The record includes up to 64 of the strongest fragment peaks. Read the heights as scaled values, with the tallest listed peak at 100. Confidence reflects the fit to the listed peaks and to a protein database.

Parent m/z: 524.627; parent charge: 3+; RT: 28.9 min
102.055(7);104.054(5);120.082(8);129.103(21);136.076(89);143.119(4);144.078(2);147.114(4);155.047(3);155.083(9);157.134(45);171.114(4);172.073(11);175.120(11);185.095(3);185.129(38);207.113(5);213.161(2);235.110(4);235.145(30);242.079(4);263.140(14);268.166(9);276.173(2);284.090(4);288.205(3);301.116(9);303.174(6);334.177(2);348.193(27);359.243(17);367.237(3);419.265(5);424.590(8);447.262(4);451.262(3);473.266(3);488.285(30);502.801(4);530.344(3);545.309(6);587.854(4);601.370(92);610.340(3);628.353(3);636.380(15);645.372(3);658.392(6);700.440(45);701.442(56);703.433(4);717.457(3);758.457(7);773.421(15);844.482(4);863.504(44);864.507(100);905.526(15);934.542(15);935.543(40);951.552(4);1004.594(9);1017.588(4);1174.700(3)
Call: NGEPGIVFLDRLNK - 0.90
Modified residues: none; Matched intensity: 15%; Bond coverage: 9 of 13; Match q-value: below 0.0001; Source protein: Ribonucleoside-diphosphate reductase (DEACI_0682, A0A8S0VVS0); Species: Acididesulfobacillus acetoxydans; Measured neutral mass: 1570.859 Da; Order taken from the database: N1-G2, G5-I6, R11-N13
Interpreted peaks: 102.055 -> imm. E, 120.082 -> imm. F, 129.103 -> y1-H2O, 144.078 -> a2, 147.114 -> y1, 155.047 -> b2-NH3, 172.073 -> b2, 284.090 -> b3-NH3, 301.116 -> b3, 424.590 -> y11^3, 502.801 -> y8^2, 530.344 -> y4, 587.854 -> y10^2, 636.380 -> y11^2, 645.372 -> y5, 758.457 -> y6, 905.526 -> y7, 1004.594 -> y8, 1174.700 -> y10
Probably mixed in: LAYVLEAIR/2 at m/z 524.32, with 175.120 -> y1, 185.129 -> b2, 288.205 -> y2, 348.193 -> b3, 359.243 -> y3, 447.262 -> b4, 488.285 -> y4, 601.370 -> y5, 700.440 -> y6, 863.504 -> y7, 934.542 -> y8

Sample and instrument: organism=Acididesulfobacillus acetoxydans. The sample: strain: DSM 29876; material: cells; medium: anoxic basal medium with glycerol and yeast extract; time: mid-exponential phase; treatment: sulfate as electron acceptor (20 mM sulfate). Proteins were subjected to digestion with trypsin. Instrument: Orbitrap Exploris 480 (fragmentation by HCD).